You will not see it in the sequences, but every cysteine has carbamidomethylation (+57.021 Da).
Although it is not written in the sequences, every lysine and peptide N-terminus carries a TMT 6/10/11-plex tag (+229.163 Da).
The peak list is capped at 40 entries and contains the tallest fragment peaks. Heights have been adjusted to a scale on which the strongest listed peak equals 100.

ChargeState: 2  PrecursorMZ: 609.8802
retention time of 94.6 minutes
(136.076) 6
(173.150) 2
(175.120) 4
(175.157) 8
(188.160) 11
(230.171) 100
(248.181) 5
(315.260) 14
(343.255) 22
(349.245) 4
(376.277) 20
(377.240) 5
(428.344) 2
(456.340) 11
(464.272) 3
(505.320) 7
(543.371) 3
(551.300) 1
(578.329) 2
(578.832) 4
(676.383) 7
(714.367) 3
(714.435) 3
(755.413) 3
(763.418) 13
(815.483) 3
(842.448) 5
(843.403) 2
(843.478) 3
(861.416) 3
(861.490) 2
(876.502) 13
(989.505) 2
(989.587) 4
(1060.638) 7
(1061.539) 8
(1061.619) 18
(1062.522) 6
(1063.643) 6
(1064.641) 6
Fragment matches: 376.277 = y1 | 505.320 = y2 | 676.383 = y4 | 763.418 = y5 | 876.502 = y6 | 343.255 = b1 | 456.340 = b2 | 543.371 = b3 | 714.435 = b5 | 843.478 = b6 | 315.260 = a1 | 428.344 = a2 | 815.483 = a6 | 230.171 = whole tag
Putative IDs:
1. LLSGNEK: 0.98
Mass error: +6.0 ppm
Share of listed intensity explained: 63%
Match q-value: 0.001
Neutral mass: 1217.746 Da

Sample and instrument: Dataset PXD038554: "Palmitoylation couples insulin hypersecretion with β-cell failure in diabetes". The specimen is from Mus musculus. Islet lysates blocked with MMTS, palmitoylated proteins captured on thiopropyl-sepharose with hydroxylamine cleavage (acyl-RAC), trypsin digested, TMT10plex labelled, nano-LC-MS/MS on Q Exactive HF. Sample conditions: material: pancreatic islets; extract: acyl-RAC palmitoylated protein enrichment. Digestion was done with trypsin. MS used: Q Exactive HF.